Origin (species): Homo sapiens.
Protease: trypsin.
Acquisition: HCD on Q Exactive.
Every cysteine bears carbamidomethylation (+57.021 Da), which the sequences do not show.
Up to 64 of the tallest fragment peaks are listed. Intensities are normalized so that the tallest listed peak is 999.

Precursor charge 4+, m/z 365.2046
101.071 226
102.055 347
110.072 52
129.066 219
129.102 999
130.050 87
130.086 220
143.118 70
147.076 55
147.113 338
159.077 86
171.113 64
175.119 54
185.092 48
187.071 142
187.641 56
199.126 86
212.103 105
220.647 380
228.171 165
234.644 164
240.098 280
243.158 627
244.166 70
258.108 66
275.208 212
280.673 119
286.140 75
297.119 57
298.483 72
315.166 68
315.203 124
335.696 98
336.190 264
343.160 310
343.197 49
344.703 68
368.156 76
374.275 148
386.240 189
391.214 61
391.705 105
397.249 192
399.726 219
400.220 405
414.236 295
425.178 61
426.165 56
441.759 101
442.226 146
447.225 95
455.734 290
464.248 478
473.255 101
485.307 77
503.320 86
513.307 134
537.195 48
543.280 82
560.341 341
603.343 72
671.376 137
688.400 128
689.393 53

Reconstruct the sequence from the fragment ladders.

A neutral mass of 1456.789 Da follows from the precursor at m/z 365.2046 with charge 4+.

Reading from the C-terminal end, the y series starts at water plus a proton (19.018):
y1 147.113: +128.095 = K
y2 275.208: +128.095 = K
y3 374.275: +99.067 = V
y4 503.320: +129.045 = E
y5 560.341: +57.021 = G
y6 688.400: +128.059 = Q
MH+ exceeds the last y ion by 769.40, corresponding to an unassigned stretch

b series | from N-terminus | start H+ (1.007):
b2 228.171: +227.164 = possibly K + V (order not shown)
b3 343.197: +115.026 = D
b4 414.236: +71.039 = A
b5 513.307: +99.071 = V

Between the cleavages of b 513.307 and y 688.400, by the precursor mass: 257.10 = possibly A + W, or C(+57.02) + P, or E + Q (order not shown)

What the steps support is [gap 227.164]DAV[gap 257.10]QGEVKK; they leave the rest open.

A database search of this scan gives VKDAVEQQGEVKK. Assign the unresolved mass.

227.164 Da is VK, whose residues add up to 227.163.
257.10 Da is EQ, whose residues add up to 257.101.
The peptide's calculated mass is 1456.789 Da.

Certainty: 99%
Fragment ions:
147.113 → y1
275.208 → y2
374.275 → y3
187.641 → y3²⁺
503.320 → y4
560.341 → y5
280.673 → y5²⁺
688.400 → y6
344.703 → y6²⁺
473.255 → y8²⁺
228.171 → b2
343.197 → b3
414.236 → b4
513.307 → b5
129.102 → y1-H2O
130.086 → y1-NH3
485.307 → y4-H2O
243.158 → y4-H2O²⁺
671.376 → y6-NH3
335.696 → y6-H2O²⁺
336.190 → y6-NH3²⁺
399.726 → y7-H2O²⁺
400.220 → y7-NH3²⁺
464.248 → y8-H2O²⁺
315.203 → a3
386.240 → a4
143.118 → internal AV-CO
159.077 → internal DA-CO
171.113 → internal AV
187.071 → internal DA
240.098 → internal EQ-H2O
258.108 → internal EQ
286.140 → internal DAV
315.166 → internal KDA
101.071 → immonium Q
102.055 → immonium E